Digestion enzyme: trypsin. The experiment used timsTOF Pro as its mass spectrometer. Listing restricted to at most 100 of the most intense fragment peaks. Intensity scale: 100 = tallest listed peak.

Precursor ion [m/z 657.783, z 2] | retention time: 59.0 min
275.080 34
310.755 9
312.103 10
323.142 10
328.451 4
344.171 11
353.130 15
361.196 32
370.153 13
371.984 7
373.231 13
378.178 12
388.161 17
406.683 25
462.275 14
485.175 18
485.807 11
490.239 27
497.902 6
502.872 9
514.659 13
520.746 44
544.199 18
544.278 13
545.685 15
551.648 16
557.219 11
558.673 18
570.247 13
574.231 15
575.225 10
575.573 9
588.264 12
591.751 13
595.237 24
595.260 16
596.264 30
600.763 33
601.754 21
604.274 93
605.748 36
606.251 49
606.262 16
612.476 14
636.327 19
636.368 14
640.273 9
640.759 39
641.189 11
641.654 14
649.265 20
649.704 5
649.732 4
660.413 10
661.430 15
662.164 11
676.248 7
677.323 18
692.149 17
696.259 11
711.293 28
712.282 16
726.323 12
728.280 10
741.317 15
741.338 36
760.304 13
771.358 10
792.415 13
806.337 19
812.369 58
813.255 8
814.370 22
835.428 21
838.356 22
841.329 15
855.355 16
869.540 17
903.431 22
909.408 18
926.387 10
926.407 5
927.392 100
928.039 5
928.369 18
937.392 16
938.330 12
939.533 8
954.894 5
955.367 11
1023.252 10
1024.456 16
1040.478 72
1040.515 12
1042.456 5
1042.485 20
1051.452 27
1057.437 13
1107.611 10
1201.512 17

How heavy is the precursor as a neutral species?
Taking the proton mass 1.00728 off the m/z and then multiplying by 2 gives 1313.551 Da.

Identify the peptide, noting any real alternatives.
1. NC(cam)LDAHNEWR: very strong, 99%

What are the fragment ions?
ion	m/z
b2	275.080
internal-AHN	323.142
y2-NH3	344.171
y2	361.196
b3-H2O	370.153
b3	388.161
y6++	406.683
b4-H2O	485.175
y3	490.239
y8++	520.746
b5	574.231
y9-H2O++	591.751
y9++	600.763
y4	604.274
p-NH3++	649.265
b6	711.293
y5	741.338
y6	812.369
y7-H2O	909.408
y7	927.392
y8	1040.478

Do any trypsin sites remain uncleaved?
There are none.

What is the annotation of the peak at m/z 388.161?
For m/z 388.161, the assignment is b3: the first 3 residues (NCL), charge 1+.

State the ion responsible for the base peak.
Identity of m/z 927.392: y7 - the last 7 residues (DAHNEWR), charge 1+.